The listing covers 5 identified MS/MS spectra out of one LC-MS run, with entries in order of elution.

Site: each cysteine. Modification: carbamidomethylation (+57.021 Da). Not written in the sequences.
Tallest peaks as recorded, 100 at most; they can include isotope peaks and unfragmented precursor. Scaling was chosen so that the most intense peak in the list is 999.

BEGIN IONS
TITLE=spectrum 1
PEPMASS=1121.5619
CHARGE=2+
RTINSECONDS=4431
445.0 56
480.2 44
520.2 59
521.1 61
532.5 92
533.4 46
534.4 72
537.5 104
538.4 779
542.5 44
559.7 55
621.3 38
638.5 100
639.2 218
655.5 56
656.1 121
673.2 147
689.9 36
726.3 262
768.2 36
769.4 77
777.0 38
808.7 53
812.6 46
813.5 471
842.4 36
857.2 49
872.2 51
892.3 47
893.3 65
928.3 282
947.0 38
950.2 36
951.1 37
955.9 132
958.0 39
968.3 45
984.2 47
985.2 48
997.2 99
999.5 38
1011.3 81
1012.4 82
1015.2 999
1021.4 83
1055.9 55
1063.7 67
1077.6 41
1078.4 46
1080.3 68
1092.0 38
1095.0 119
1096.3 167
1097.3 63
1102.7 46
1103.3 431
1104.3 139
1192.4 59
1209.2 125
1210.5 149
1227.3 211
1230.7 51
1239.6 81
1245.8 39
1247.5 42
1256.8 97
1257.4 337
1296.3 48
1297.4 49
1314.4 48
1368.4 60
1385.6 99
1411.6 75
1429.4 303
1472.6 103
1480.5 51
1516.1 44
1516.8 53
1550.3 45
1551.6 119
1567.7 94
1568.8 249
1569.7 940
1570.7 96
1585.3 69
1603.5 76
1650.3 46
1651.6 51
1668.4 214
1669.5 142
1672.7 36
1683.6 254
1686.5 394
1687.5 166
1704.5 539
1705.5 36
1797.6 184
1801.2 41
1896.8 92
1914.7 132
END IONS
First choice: ISMINNPSQEISDSSTPIFR[Label:13C(6)] [99%]
Mods: a heavy SILAC label on R20
Monoisotopic mass: 2241.1043 Da
Share of listed intensity explained: 68%
Residues whose order the peaks leave open: I1-S2, E10-I11, P17-I18, F19-R20
Peaks accounted for:
y4 538.4
y5 639.2
y6 726.3
y7 813.5
y8 928.3
y9 1015.2
y11 1257.4
y12 1385.6
y13 1472.6
y14 1569.7
y15 1683.6
y15^2 842.4
y16 1797.6
y17^2 955.9
y18^2 1021.4
b4 445.0
b6 673.2
b8 857.2
b9 985.2
b11 1227.3
b12 1314.4
b13 1429.4
b15 1603.5
b16 1704.5
b18 1914.7
y4-H2O 520.2
y4-NH3 521.1
y5-H2O 621.3
y9-H2O 997.2
y12-NH3 1368.4
y14-H2O 1551.6
y18-H2O^2 1012.4
b6-NH3 656.1
b9-NH3 968.3
b10-H2O 1096.3
b11-H2O 1209.2
b11-NH3 1210.5
b12-H2O 1296.3
b12-NH3 1297.4
b13-H2O 1411.6
b16-H2O 1686.5
b18-H2O 1896.8
y14 13C 1570.7
b16 13C 1705.5

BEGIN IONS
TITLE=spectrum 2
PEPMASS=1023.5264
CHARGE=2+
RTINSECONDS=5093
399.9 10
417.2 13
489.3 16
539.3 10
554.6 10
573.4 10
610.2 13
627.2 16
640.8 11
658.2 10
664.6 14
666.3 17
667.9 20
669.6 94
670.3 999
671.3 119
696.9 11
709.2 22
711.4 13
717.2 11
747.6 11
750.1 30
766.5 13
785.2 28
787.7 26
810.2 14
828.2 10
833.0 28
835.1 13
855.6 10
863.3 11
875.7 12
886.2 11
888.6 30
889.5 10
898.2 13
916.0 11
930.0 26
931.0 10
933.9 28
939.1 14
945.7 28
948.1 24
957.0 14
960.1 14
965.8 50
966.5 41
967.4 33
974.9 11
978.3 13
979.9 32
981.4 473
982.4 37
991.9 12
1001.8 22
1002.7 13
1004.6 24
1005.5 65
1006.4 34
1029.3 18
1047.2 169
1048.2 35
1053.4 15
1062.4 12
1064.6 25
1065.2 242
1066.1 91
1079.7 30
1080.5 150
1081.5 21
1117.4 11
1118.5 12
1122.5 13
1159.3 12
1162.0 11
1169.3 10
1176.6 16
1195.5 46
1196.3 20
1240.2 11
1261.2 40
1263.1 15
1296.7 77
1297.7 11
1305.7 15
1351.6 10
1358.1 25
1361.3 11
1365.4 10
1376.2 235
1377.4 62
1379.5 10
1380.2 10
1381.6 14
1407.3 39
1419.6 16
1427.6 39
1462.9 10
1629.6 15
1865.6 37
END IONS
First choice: GVLSDFMTDVPVDPGVVHR[Label:13C(6)] [99%]
Mods: a heavy SILAC label on R19
Monoisotopic mass: 2045.0347 Da
Share of listed intensity explained: 68%
Residues whose order the peaks leave open: G1-V2, L3-D5, P11-V12, P14-H18
Peaks accounted for:
y6 670.3
y7 785.2
y9 981.4
y10 1080.5
y11 1195.5
y12 1296.7
y13 1427.6
y14^2 787.7
y17^2 945.7
b7 750.1
b9 966.5
b10 1065.2
b13 1376.2
b18 1865.6
b9-H2O 948.1
b10-H2O 1047.2
y6 13C 671.3
y9 13C 982.4
b10-H2O 13C 1048.2
b10 13C 1066.1
y10 13C 1081.5
y11 13C 1196.3
y12 13C 1297.7

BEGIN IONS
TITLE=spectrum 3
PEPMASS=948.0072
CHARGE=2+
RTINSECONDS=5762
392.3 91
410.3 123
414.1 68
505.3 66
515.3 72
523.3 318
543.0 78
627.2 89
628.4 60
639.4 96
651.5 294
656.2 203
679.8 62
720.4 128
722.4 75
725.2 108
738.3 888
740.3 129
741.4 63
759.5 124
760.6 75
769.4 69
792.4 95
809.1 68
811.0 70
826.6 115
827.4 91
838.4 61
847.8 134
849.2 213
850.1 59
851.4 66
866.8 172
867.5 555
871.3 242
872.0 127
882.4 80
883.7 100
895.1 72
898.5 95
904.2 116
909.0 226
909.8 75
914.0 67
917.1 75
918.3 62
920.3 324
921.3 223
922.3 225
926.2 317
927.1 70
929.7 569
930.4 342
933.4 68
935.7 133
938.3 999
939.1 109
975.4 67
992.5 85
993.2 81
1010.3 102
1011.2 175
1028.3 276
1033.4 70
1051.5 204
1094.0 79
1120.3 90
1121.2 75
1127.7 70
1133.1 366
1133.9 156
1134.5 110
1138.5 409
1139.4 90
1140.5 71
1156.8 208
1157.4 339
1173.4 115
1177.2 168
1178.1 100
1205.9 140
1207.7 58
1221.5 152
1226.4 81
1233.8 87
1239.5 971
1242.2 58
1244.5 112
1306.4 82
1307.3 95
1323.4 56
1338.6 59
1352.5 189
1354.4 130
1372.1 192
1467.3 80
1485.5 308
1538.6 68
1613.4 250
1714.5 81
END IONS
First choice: LENWITSLAESQLQTR[Label:13C(6)] [99%]
Mods: a heavy SILAC label on R16
Monoisotopic mass: 1893.9892 Da
Share of listed intensity explained: 42%
Residues whose order the peaks leave open: L1-N3, Q14-T15
Peaks accounted for:
y3 410.3
y4 523.3
y6 738.3
y7 867.5
y8 938.3
y9 1051.5
y10 1138.5
y11 1239.5
y12 1352.5
y13 1538.6
b4 543.0
b5 656.2
b9 1028.3
b10 1157.4
b11 1244.5
b13 1485.5
b15 1714.5
y9-H2O 1033.4
y11-H2O 1221.5
b6-NH3 740.3
b9-H2O 1010.3
b9-NH3 1011.2
b11-H2O 1226.4
a4 515.3
b6-NH3 13C 741.4

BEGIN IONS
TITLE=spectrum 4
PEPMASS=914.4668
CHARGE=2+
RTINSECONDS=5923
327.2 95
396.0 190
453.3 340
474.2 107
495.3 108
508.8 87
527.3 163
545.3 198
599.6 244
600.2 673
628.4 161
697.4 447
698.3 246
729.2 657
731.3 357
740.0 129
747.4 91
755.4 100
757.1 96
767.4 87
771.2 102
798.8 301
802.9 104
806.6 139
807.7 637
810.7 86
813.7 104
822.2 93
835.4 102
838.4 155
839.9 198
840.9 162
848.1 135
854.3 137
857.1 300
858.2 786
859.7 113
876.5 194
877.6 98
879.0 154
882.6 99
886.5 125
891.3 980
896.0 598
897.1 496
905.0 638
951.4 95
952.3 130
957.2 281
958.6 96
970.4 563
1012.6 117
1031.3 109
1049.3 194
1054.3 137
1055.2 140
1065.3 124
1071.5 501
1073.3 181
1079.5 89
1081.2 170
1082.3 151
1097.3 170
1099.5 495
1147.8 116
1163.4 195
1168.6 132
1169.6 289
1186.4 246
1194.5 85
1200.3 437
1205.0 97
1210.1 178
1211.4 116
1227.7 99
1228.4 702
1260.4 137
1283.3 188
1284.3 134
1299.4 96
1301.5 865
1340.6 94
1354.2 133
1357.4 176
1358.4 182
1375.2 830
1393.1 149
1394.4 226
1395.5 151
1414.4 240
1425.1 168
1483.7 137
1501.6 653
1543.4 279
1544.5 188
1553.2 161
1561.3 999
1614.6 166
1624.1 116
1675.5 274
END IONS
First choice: NVISLTENVEEFWNK[Label:13C(6)] [99%]
Mods: a heavy SILAC label on K15
Monoisotopic mass: 1826.9146 Da
Share of listed intensity explained: 42%
Residues whose order the peaks leave open: W13-N14
Peaks accounted for:
y3 453.3
y4 600.2
y5 729.2
y6 858.2
y7 957.2
y8 1071.5
y9 1200.3
y10 1301.5
y11 1414.4
y12 1501.6
y13 1614.6
y13^2 807.7
y14^2 857.1
b3 327.2
b7 757.1
b9 970.4
b10 1099.5
b11 1228.4
b14 1675.5
y8-NH3 1054.3
b4-H2O 396.0
b8-NH3 854.3
b9-H2O 952.3
b11-NH3 1211.4
b12-NH3 1358.4
b5 or y8-H2O^2 527.3
p-H2O^2 905.0

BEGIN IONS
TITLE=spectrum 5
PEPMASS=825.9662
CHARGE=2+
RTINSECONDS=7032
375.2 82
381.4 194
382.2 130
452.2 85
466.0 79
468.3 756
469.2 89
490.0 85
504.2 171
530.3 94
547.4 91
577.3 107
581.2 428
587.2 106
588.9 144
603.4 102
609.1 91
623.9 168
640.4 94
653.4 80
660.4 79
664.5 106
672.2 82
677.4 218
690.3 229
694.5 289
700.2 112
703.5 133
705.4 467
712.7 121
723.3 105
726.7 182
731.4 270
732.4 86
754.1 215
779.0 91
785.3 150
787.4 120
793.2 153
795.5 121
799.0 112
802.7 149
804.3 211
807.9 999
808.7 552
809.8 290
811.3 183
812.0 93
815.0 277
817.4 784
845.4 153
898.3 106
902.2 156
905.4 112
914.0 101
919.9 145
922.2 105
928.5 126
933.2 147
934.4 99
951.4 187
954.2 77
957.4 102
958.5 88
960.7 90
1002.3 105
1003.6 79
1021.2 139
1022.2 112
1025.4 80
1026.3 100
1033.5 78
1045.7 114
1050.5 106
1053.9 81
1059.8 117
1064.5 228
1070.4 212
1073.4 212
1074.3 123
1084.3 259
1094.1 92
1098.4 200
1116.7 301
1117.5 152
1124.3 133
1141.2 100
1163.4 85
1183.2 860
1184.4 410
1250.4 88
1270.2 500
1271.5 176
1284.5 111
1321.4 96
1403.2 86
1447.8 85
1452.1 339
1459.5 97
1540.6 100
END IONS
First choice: CVDLVIQELISTVR[Label:13C(6)] [99%]
Mods: a heavy SILAC label on R14
Monoisotopic mass: 1649.9118 Da
Share of listed intensity explained: 16%
Residues whose order the peaks leave open: C1-L4, Q7-E8, S11-R14
Peaks accounted for:
y4 468.3
y5 581.2
y6 694.5
y8 951.4
y9 1064.5
y10 1163.4
b5 587.2
b6 700.2
b8 957.4
b9 1070.4
b7-NH3 811.3
a6 672.2
y4 13C 469.2

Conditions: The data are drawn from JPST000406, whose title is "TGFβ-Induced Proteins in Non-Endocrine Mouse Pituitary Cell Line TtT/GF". The biological material was derived from Mus musculus. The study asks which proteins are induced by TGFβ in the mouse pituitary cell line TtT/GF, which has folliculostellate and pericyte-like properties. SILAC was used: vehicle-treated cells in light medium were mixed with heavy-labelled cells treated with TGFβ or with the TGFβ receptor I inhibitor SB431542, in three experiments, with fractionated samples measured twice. Recorded for this sample: strain: TtT/GF; material: cultured cells; silac mix: vehicle (light) and SB431542 TGFβ receptor I inhibitor (heavy); fraction: fraction 3. The digest was prepared with trypsin. Note that the instrument was LTQ Orbitrap. MS2 resolution: low (0.5 m/z tolerance).